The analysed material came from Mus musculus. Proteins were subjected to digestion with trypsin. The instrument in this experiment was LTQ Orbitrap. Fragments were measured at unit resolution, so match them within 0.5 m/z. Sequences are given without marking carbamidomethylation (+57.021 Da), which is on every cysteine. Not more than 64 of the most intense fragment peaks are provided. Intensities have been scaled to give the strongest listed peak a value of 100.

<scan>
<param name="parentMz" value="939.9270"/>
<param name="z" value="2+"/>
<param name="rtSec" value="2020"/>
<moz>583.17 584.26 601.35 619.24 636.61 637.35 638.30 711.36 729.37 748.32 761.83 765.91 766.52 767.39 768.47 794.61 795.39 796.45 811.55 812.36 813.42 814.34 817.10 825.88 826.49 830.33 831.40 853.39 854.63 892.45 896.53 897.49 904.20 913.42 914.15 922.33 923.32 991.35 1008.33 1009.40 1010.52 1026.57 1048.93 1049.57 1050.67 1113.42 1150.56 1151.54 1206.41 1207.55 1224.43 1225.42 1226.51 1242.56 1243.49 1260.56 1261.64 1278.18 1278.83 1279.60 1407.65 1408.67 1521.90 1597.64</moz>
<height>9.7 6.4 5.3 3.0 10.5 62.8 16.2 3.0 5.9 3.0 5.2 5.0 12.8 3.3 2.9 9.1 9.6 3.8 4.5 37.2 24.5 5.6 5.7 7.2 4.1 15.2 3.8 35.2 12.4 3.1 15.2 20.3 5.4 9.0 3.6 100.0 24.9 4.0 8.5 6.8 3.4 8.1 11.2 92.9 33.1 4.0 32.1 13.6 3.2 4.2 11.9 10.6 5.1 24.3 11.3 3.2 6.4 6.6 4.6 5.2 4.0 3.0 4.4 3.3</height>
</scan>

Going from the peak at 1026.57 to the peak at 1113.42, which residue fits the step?
The observed gap, 86.85, agrees with the residue mass of serine (S), 87.03.

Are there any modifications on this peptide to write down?
Yes, it has a heavy SILAC label on K16.

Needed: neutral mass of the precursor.
From (m/z − 1.00728) × 2 we get 1877.839 Da.

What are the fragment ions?
637.35  y(5)
766.52  y(6) +E
853.39  y(7) +S
1049.57  y(9) +PV
1150.56  y(10) +T
1407.65  y(12) +EQ
825.88  y(14)++ +EN
601.35  b(5)
729.37  b(6) +Q
830.33  b(7) +T
1026.57  b(9) +PV
1113.42  b(10) +S
1242.56  b(11) +E
1597.64  b(14) +PEE
619.24  y(5)-H2O
748.32  y(6)-H2O
1260.56  y(11)-H2O
1261.64  y(11)-NH3
583.17  b(5)-H2O
711.36  b(6)-H2O
812.36  b(7)-H2O
638.30  y(5) iso1
767.39  y(6) iso1
831.40  b(7) iso1
1050.67  y(9) iso1
1151.54  y(10) iso1
1243.49  b(11) iso1
1408.67  y(12) iso1

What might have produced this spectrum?
EVENEQTPVSEPEEEK(+6.02) - 99%